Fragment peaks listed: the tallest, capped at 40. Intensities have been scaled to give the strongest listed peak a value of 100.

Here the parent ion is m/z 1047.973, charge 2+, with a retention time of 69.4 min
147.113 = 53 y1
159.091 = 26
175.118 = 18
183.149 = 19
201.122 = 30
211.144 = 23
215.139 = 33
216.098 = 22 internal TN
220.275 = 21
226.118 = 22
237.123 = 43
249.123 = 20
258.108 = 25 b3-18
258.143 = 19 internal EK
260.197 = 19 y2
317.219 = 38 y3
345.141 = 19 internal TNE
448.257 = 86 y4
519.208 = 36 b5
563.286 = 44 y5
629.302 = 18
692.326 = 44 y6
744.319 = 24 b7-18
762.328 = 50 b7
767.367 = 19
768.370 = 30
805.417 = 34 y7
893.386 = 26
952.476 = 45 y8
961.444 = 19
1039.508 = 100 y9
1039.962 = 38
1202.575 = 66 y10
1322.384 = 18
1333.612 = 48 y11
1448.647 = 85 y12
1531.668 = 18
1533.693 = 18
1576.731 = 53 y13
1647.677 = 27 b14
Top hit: SSTNEKDMYSFLEDMGLK
Posterior probability: 99%
Calculated monoisotopic mass: 2093.9286 Da | Share of listed intensity explained: 67% | Cleavages seen: 13 of 17 | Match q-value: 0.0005 | From protein: Alpha-2-macroglobulin (A2M, P01023) | Cleavage: one end was not made by the enzyme

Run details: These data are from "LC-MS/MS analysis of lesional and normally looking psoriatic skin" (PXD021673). Taxonomy: Homo sapiens. Recorded for this sample: material: healthy skin; clinical group: healthy volunteer. The peptides come from proteins digested with trypsin. Instrument: Q Exactive; fragmentation: HCD.